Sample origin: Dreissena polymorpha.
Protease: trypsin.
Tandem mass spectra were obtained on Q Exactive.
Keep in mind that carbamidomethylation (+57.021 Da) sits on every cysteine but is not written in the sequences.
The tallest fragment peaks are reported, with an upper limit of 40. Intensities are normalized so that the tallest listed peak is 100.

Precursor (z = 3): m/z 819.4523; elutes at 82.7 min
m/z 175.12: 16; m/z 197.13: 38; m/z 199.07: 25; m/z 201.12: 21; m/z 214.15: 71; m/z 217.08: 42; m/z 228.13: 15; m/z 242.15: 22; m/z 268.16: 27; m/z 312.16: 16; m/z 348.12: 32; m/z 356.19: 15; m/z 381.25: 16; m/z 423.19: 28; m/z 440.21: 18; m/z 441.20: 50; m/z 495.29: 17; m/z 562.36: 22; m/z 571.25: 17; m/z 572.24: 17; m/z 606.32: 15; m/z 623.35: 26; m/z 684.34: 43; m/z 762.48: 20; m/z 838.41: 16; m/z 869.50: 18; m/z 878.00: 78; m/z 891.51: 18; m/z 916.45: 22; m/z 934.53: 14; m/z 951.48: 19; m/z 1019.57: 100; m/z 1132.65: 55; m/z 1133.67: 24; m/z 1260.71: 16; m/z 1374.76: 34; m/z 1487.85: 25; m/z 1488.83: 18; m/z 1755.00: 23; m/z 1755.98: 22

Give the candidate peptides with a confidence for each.
QISEMLPGILNQLGAESLSSLKK (near certain, 99%)

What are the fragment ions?
y10 at 1019.57 | y17^2+ at 878.00 | a2 at 214.15 | y11 at 1132.65 | b4-NH3 at 441.20 | b6-H2O at 684.34 | int SE at 217.08 | y13 at 1374.76 | int SEM at 348.12 | int LPG at 268.16 | int PGILNQ at 623.35 | int SE-H2O at 199.07 | y14 at 1487.85 | y17 at 1755.00 | b2 at 242.15 | y5 at 562.36 | int IS at 201.12 | y7 at 762.48 | b9-H2O at 951.48 | b4-H2O at 440.21 | y8 at 891.51 | y17-NH3^2+ at 869.50 | b5-NH3 at 572.24 | int PGILN at 495.29 | b5-H2O at 571.25 | y12 at 1260.71 | b8-H2O at 838.41 | int LPGI at 381.25 | b3-NH3 at 312.16 | int LNQ at 356.19 | int LN at 228.13 | y18^2+ at 934.53

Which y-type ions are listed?
y5, y7, y8, y10, y11, y12, y13, y14, y17 and y18.

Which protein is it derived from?
Transcription factor BTF3 (DPMN_192604, A0A9D3Y508), residues 95 to 117.

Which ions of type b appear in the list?
b2.